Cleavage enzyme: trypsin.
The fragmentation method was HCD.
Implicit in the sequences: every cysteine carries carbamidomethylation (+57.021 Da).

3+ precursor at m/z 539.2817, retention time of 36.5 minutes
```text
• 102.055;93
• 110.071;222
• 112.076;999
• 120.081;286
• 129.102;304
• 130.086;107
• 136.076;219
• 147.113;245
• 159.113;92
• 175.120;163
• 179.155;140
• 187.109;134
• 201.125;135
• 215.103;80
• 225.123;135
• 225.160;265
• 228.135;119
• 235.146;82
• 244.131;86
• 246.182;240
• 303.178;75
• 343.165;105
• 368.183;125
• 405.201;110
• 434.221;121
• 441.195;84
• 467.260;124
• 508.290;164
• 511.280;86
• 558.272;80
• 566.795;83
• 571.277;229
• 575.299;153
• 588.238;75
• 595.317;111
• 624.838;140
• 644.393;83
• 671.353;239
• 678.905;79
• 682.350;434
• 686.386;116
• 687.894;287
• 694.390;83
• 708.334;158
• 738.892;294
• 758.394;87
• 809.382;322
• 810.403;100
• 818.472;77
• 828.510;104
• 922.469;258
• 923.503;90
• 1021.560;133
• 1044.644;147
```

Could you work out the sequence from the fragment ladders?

The precursor has m/z 539.2817 and charge 3+, which gives a neutral mass of 1614.823 Da.

Start at 19.018 (water plus a proton) and follow the y series from the C-terminus:
y1 175.120: +156.102 = R
y2 303.178: +128.058 = Q
y3 434.221: +131.043 = M
y4 571.277: +137.056 = H
y5 708.334: +137.057 = H
y6 809.382: +101.048 = T
y7 922.469: +113.087 = L/I
Step from the last y ion to MH+: 693.36 = unidentified residues

b series, N-terminal residue first, counted from a proton (1.007):
b ion 368.183: +367.176 = unidentified residues
b ion 595.317: +227.134 = possibly A + R, or L/I + N, or Q + V (order not shown)
b ion 694.390: +99.073 = V

Partial sequence: <gap 367.176><gap 227.134>VLTHHMQR. Each L may be isoleucine.

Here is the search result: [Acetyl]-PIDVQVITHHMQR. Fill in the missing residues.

- [Acetyl]-PID: calculated 367.174, observed 367.176
- VQ: calculated 227.127, observed 227.134
Calculated mass 1614.830 Da; observed 1614.823 Da.

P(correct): 99%
Interpreted peaks: {"110.071": "immonium H", "112.076": "a1", "175.120": "y1", "187.109": "internal DV-CO", "215.103": "internal DV", "225.160": "a2", "228.135": "internal VQ", "235.146": "b2-H2O", "303.178": "y2", "343.165": "internal DVQ", "368.183": "b3", "405.201": "y6^2+", "434.221": "y3", "511.280": "y8^2+", "566.795": "y9-NH3^2+", "571.277": "y4", "575.299": "y9^2+", "595.317": "b5", "624.838": "y10^2+", "682.350": "y11^2+", "694.390": "b6", "708.334": "y5", "738.892": "y12^2+", "809.382": "y6", "922.469": "y7"}